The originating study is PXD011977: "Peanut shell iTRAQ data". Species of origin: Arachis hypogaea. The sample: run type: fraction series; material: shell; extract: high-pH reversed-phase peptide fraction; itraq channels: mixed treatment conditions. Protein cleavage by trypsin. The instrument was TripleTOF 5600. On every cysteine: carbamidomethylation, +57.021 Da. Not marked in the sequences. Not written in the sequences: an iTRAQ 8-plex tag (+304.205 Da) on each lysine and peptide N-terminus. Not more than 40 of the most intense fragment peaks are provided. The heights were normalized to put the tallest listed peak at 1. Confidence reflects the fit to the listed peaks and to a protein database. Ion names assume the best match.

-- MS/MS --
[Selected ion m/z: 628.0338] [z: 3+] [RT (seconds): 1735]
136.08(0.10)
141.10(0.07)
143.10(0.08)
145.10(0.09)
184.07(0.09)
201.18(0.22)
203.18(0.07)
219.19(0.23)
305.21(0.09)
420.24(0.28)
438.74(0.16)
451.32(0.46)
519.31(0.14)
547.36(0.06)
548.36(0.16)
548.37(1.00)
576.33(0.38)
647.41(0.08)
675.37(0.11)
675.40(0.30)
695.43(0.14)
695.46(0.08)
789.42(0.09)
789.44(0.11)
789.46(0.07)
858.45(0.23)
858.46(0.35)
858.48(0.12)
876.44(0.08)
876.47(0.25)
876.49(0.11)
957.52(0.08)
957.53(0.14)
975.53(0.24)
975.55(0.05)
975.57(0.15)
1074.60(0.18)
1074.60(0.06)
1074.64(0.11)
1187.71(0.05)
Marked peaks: 548.37 [y2] | 451.32 [y1] | 576.33 [b3] | 858.46 [b6-H2O] | 675.40 [b4] | 420.24 [b1] | 876.47 [b6] | 975.53 [b7] | 695.43 [y3] | 957.53 [b7-H2O] | 519.31 [b2] | 789.44 [b5] | 1074.60 [b8] | 1187.71 [b9]
Call: DVGVNSVVLFPK [near certain, 99%]
PTMs: only the fixed ones
Chemical formula: C73[13C]14H144N20[15N]2O23
Monoisotopic mass: 1881.1185 Da
Error: -20.7 ppm
Share of listed intensity explained: 57%
Measured neutral mass: 1881.080 Da
Residues the ladder does not order: none